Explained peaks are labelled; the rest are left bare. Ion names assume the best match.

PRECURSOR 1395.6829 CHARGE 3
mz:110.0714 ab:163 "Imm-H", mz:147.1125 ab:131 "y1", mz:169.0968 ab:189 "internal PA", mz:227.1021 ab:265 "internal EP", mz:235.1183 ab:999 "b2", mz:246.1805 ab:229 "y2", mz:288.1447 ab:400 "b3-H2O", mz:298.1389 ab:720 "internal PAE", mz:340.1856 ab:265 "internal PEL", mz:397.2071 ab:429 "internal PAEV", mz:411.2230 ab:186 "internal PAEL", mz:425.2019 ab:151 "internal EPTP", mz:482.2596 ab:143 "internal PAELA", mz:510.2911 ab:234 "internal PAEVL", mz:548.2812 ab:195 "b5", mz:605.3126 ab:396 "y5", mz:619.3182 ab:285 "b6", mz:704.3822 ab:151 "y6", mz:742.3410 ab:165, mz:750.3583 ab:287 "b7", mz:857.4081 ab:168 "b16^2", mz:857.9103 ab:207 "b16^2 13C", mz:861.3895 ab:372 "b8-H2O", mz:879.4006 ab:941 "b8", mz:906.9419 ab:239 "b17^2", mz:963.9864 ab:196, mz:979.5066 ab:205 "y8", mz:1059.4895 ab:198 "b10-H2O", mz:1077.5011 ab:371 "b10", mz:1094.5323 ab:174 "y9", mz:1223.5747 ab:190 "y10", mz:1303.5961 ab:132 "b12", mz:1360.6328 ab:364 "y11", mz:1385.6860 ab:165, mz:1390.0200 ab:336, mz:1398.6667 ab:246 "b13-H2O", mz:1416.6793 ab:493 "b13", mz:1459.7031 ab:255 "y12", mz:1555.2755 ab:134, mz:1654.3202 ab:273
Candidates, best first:
1. HPAELAMEPTPELPAEVLMVEVENVVHEDFQVTEEVK (confident, 99%)
PTMs: none
Elemental formula: C185H290N44O62S2
Protein match: Lon protease homolog, mitochondrial (LONP1, P36776)

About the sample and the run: Organism: Homo sapiens. The study maps arginine methylation sites across the human proteome in HEK293 cells. Methyl-arginine peptides were enriched from lysates prepared with guanidine hydrochloride or RIPA buffer in two experiments, each fractionated into 14 fractions. SILAC experiments compared knockdown of PRMT1, PRMT4 or PRMT5, or treatment with an EPZ PRMT inhibitor, against control cells at proteome and methyl-peptide level. Sample details: strain: HEK293; material: cells; extract: total proteome; method: SILAC labelling; fraction: 03. Proteins were digested with trypsin. Fragmentation was carried out by HCD.